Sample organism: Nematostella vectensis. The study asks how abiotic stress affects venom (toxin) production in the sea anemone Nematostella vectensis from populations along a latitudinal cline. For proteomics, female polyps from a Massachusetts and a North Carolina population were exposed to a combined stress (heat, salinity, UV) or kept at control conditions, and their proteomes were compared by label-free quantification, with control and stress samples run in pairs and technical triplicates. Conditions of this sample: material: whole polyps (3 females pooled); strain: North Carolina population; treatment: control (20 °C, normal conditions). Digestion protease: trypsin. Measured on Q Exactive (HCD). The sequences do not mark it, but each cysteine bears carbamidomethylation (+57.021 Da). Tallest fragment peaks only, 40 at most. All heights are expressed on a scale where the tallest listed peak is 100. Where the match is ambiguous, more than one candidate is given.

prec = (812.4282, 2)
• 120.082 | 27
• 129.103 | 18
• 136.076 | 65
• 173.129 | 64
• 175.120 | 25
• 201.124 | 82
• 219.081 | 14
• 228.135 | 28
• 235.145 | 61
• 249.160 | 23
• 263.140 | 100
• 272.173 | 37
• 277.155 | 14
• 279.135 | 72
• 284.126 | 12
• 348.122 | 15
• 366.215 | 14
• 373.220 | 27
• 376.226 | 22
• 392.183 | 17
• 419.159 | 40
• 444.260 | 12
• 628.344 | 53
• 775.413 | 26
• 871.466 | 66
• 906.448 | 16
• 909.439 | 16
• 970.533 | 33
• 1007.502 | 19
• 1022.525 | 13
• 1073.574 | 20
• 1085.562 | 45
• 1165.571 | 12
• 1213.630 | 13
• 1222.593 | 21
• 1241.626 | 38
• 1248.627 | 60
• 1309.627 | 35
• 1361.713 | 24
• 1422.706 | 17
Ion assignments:
175.120	y1
272.173	y2
373.220	y3
444.260	y4
871.466	y8
970.533	y9
1085.562	y10
1248.627	y11
1361.713	y12
263.140	b2
376.226	b3
235.145	a2
249.160	YI-CO internal
277.155	YI internal
392.183	IYD internal
136.076	imm(Y)
Candidate peptides:
1. VYIYDVGEQLATPR, probability 0.99
PTMs: none | Formula: C74H114N18O23 | Mass error: +7.0 ppm | Bonds covered: 9 of 13 | Protein: Cytoplasmic dynein 1 intermediate chain 2 (NEMVEDRAFT_v1g158934, A7RI29) | Protein's organism: Nematostella vectensis | Order not shown by the fragments: V1-Y2, G7-L10